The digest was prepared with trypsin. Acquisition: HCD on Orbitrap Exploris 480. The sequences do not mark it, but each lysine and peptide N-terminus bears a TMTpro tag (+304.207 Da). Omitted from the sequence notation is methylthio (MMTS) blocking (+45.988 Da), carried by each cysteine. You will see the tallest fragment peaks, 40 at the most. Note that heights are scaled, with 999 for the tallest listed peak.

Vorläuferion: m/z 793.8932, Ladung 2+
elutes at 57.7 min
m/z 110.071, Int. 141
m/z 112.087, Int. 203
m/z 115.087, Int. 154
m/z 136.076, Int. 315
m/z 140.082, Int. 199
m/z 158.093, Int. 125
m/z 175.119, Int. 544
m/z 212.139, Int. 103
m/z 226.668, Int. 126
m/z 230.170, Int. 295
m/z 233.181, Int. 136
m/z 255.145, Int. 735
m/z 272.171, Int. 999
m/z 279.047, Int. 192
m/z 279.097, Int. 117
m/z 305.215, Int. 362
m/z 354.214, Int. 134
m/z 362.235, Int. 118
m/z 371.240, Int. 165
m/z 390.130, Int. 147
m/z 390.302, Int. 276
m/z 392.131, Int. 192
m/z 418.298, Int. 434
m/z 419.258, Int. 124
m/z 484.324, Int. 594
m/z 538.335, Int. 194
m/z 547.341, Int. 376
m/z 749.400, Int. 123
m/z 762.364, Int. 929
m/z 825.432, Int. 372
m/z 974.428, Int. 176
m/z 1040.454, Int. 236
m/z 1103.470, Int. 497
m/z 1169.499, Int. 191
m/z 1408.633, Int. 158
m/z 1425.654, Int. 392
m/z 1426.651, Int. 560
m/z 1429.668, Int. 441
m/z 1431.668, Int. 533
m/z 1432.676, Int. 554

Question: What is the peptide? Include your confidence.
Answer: IEYDCELVPR - confident, 99%

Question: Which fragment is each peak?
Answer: 272.17: y2; 762.36: y6; 255.15: y2-NH3; 484.32: y4; 175.12: y1; 1103.47: b6; 418.30: b1; 547.34: b2; 825.43: b4; 305.22: tag ion; 136.08: Y immonium; 390.30: a1; 1040.45: y8; 112.09: R-NH3 immonium; 392.13: internal CEL; 279.05: internal CE; 1169.50: y9; 974.43: b5; 371.24: y3; 354.21: y3-NH3; 158.09: y1-NH3; 279.10: internal YD

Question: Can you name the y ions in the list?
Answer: y1, y2, y3, y4, y6, y8 and y9.

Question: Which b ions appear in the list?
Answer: b1, b2, b4, b5 and b6.